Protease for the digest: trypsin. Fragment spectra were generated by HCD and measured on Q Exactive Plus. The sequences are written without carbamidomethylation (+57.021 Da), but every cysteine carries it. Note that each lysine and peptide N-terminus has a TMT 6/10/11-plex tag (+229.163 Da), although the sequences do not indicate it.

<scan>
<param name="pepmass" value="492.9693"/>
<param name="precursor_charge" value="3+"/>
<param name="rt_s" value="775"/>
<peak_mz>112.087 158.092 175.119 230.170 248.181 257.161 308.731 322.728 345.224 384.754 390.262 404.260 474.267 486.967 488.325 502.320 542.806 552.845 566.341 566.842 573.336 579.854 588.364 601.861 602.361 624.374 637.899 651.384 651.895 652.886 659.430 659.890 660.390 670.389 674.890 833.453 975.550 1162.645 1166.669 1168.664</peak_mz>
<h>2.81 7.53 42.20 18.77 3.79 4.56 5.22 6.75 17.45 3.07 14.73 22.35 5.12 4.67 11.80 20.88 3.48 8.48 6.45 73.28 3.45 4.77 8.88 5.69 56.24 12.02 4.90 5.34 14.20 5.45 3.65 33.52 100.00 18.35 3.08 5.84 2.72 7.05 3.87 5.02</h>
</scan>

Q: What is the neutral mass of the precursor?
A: Evaluating 3 × (m/z − 1.00728) gives 1475.886 Da.

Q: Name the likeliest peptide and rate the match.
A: GKYPVEAVR [firm, 99%]

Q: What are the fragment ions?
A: 112.087 immonium R-NH3, 158.092 y(1)-NH3+, 175.119 y(1)+, 230.170 tag ion, 257.161 y(2)-NH3+, 322.728 b(2)++, 345.224 y(3)+, 404.260 b(3)++, 474.267 y(4)+, 486.967 prec-H2O+++, 502.320 b(5)++, 566.842 b(6)++, 573.336 y(5)+, 602.361 b(7)++, 651.895 b(8)++, 670.389 y(6)+, 833.453 y(7)+

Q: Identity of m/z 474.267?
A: That peak, m/z 474.267, is y(4)+: the last 4 residues (EAVR), charge 1+.

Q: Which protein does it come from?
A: Pyruvate kinase (CTHT_0017880, G0S2N6, Chaetomium thermophilum), residues 351 to 359.

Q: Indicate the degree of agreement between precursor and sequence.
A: The error is -0.4 ppm relative to the theoretical m/z of 492.9695.